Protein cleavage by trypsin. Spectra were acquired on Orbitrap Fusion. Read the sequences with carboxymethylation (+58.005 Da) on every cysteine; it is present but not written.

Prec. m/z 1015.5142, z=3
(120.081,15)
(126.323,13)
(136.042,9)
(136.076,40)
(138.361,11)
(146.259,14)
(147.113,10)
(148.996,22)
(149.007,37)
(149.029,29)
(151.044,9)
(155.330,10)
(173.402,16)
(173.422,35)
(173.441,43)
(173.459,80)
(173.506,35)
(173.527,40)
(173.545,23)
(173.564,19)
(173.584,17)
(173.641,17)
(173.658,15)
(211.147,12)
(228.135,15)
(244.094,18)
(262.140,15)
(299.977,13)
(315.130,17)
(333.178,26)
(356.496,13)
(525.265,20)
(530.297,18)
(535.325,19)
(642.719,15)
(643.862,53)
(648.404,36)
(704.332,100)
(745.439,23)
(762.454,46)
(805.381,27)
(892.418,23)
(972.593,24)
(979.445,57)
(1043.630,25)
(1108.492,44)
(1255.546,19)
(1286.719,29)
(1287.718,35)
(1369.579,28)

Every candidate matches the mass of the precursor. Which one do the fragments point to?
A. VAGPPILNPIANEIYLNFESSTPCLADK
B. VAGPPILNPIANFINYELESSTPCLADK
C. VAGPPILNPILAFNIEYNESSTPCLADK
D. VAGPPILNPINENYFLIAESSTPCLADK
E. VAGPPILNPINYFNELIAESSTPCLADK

A fits best. For the b and y ions, the match counts are 17 for A, 14 for B, 13 for C, 13 for D and 13 for E.

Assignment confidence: almost certain
Marked peaks: 147.113 -> y1 +K | 262.140 -> y2 +D | 333.178 -> y3 +A | 704.332 -> y6 +PCL | 805.381 -> y7 +T | 892.418 -> y8 +S | 979.445 -> y9 +S | 1108.492 -> y10 +E | 1255.546 -> y11 +F | 1369.579 -> y12 +N | 228.135 -> b3 +VAG | 535.325 -> b6 +PPI | 648.404 -> b7 +L | 762.454 -> b8 +N | 972.593 -> b10 +PI | 1043.630 -> b11 +A | 1286.719 -> b13 +NE | 745.439 -> b8-NH3 | 211.147 -> int PI | 244.094 -> int NE | 315.130 -> int ANE | 525.265 -> int PIANE | 120.081 -> immonium F | 136.076 -> immonium Y | 1287.718 -> b13+i